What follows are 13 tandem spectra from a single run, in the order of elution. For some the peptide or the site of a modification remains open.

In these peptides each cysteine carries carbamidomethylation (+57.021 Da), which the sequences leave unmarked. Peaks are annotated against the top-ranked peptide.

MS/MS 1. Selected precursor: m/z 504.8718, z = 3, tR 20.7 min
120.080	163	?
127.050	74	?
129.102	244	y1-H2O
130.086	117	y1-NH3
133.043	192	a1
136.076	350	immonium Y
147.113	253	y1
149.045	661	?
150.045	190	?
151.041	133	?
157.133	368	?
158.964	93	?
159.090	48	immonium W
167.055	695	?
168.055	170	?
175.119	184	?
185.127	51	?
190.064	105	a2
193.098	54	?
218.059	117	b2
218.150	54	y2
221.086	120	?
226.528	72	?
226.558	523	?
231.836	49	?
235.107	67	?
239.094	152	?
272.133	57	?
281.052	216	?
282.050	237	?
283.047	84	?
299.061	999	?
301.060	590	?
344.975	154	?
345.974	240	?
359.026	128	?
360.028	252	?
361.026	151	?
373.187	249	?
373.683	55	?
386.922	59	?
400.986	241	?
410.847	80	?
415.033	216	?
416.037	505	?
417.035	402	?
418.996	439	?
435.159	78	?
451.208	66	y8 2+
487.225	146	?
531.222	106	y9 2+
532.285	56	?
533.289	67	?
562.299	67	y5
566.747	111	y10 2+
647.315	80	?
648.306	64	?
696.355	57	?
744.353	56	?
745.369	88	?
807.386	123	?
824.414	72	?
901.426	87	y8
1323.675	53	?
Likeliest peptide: CGYACSDHASWAK - strong
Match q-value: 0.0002
Stretches of unproven order: C1-G2, S6-H8, A9-W11

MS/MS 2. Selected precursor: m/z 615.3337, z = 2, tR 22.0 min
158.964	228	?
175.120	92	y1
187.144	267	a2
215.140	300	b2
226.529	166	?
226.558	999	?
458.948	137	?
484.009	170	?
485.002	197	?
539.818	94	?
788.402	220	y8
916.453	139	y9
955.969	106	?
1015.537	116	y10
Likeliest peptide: TLVQNSGGNAIR - strong
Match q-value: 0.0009
Stretches of unproven order: T1-L2, N5-I11

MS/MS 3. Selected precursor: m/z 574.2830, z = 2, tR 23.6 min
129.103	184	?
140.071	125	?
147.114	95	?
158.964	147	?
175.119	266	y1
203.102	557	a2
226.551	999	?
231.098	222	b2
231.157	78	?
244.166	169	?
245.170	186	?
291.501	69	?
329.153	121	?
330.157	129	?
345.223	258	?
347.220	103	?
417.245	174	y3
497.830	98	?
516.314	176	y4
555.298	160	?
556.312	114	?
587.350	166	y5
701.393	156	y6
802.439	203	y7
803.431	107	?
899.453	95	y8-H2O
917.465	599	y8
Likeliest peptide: TEDTNAVLER - very strong
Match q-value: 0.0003
From protein: Enoyl reductase (ER) domain-containing protein (FOMPIDRAFT_1134389, S8DLP2)
Stretches of unproven order: T1-E2, L8-E9

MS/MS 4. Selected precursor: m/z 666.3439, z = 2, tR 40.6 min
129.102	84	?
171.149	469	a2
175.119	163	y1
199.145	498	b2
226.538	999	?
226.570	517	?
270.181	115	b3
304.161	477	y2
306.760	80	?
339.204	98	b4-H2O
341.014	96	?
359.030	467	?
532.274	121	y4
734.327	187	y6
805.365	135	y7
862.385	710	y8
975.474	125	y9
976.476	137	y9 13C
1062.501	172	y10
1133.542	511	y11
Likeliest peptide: VVASLGASDIDER - very strong
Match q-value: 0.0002
Stretches of unproven order: S8-D9, I10-D11

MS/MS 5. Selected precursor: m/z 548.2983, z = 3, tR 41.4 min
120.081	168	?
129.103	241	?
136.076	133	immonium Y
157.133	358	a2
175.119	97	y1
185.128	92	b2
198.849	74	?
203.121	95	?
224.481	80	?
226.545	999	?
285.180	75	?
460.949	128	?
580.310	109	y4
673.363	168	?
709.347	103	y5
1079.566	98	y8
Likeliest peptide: AIEHLLEKEYIER - strong
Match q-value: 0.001
Stretches of unproven order: A1-I2, E3-L5, L6-K8, Y10-E12

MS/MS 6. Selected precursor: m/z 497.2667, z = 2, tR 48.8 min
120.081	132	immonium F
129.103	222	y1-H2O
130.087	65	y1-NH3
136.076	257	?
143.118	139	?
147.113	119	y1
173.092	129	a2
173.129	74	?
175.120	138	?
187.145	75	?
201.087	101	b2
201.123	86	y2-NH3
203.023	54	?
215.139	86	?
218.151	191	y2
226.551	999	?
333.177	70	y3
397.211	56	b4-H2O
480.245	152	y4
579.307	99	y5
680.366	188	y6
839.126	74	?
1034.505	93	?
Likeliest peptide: EALTVFDAK - very strong
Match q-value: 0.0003
From protein: Nucleolar protein 58 (FOMPIDRAFT_1159146, S8FXZ5)
Stretches of unproven order: E1-A2

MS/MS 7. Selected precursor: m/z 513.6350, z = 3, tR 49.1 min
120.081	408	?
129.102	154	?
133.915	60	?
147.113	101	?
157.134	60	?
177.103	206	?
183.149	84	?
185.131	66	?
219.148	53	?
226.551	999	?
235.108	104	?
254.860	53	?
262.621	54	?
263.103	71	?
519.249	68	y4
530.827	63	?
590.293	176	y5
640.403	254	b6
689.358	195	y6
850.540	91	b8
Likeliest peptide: KVLGEIPIVASEQR - strong
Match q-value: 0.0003
From protein: Coatomer subunit beta (FOMPIDRAFT_1159068, S8FZ77)
Stretches of unproven order: K1-I6, P7-I8, S11-R14

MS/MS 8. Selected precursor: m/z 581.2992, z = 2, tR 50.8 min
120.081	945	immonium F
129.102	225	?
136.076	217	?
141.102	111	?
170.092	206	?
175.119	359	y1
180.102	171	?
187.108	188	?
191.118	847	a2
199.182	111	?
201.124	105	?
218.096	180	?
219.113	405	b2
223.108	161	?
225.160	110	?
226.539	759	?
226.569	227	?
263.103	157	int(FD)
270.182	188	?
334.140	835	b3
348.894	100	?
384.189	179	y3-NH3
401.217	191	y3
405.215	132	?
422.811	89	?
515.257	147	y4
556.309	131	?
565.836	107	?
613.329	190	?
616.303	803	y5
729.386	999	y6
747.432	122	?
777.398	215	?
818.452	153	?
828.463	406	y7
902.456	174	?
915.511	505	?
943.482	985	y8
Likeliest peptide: AFDVLTNPER - very strong
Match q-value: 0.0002
From protein: J domain-containing protein (FOMPIDRAFT_1033464, S8F5H5)
Stretches of unproven order: A1-F2, P8-E9

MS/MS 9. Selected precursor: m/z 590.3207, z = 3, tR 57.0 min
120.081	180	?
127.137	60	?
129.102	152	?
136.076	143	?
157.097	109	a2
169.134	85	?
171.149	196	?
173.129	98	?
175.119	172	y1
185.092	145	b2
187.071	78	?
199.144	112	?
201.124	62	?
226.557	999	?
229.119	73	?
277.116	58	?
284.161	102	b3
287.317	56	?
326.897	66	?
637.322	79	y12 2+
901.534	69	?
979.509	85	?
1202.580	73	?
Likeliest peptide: SPVVIADDADLDLAAKR - strong
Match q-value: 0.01
Stretches of unproven order: S1-P2, V4-I5, A6-K16

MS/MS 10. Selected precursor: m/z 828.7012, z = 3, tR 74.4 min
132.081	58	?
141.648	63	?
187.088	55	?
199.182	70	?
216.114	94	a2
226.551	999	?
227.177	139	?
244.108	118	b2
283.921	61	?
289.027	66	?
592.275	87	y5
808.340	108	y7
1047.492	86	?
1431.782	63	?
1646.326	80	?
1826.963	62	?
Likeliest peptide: GWSFNRPDSIEQCVSEGWSDK - weak

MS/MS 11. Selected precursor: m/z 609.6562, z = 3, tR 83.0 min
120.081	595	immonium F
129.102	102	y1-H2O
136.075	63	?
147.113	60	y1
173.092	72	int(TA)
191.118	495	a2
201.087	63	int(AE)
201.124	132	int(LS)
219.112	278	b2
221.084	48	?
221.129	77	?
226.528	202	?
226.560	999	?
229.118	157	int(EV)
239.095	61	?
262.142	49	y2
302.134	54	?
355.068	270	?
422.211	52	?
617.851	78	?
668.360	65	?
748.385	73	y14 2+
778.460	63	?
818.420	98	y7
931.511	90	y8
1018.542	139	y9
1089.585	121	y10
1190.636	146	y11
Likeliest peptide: AFLSAFTASLAEEVKDK - very strong
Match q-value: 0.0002
From protein: Very-long-chain 3-oxoacyl-CoA reductase (FOMPIDRAFT_158220, S8F3G4)
Stretches of unproven order: A1-F2, S4-F6, A11-K15

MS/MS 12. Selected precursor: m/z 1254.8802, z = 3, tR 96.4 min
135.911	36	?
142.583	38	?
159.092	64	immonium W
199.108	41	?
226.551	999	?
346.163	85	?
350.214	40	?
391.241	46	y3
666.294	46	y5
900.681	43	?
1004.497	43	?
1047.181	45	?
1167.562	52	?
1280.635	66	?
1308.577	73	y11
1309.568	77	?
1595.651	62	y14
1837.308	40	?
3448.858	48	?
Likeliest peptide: VIHAASNYFYLDCGAGEWIGDDPTGNSWCDPFK - weak

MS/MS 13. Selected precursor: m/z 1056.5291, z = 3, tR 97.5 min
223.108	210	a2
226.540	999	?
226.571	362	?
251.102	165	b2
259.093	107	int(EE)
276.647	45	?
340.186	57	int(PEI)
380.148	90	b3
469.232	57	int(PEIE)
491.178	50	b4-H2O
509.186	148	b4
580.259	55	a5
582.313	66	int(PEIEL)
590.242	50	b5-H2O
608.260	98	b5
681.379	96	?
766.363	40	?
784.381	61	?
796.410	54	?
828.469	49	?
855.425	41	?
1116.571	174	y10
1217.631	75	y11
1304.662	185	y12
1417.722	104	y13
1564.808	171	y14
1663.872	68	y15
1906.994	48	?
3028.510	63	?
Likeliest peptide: SYEEVLSDPEIELVFISTPSETHYALAK - strong
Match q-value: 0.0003
From protein: NAD-binding protein (FOMPIDRAFT_161248, S8EHP8)
Stretches of unproven order: S1-Y2, L6-L13, P19-K28

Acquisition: Taxonomy: Fomitopsis pinicola. Digestion enzyme: trypsin. Which instrument? Orbitrap Exploris 480.